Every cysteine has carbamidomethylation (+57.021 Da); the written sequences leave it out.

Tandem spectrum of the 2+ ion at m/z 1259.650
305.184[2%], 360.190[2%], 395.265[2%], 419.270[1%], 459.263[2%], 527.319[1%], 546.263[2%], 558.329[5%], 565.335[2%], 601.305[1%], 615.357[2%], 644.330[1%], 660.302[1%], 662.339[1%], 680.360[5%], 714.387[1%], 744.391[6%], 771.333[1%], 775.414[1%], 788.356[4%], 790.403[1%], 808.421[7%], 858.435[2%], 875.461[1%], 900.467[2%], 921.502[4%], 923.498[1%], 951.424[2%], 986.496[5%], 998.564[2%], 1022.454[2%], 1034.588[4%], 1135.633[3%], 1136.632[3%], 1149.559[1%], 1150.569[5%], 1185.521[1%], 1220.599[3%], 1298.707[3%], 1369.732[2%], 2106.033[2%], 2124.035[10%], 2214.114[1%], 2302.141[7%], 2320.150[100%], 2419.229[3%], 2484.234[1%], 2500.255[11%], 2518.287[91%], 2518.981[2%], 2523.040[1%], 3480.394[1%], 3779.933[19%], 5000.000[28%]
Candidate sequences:
* VVPVYGENQYAYTLLQDFLSAK, 99%
Modifications: none | Elemental formula: C118H176N26O35 | Calculated mass: 2517.2791 Da | Explained intensity: 74% | Backbone bonds with an ion: 17 of 21 | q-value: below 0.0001 | Neutral mass: 2517.285 Da
Peaks accounted for: y3+ (305.18), int PVY (360.19), b4+ (395.27), int VPVY (459.26), b5+ (558.33), y5+ (565.34), b6+ (615.36), int PVYGEN (660.30), y6+ (680.36), b7+ (744.39), y7-H2O+ (790.40), y7+ (808.42), b8+ (858.44), y8+ (921.50), b9+ (986.50), y9+ (1034.59), y10+ (1135.63), y10+ isotope (1136.63), b10+ (1149.56), b11+ (1220.60), y11+ (1298.71), y12+ (1369.73), y18-H2O+ (2106.03), y18+ (2124.04), b19+ (2214.11), y20-H2O+ (2302.14), y20+ (2320.15), y21+ (2419.23), p+ (2518.29)

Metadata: Taxon: Adineta vaga. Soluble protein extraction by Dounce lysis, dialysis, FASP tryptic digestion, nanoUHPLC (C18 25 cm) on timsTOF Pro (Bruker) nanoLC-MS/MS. Conditions of this sample: material: whole animal soluble protein extract. Protease: trypsin. Data were collected on timsTOF Pro.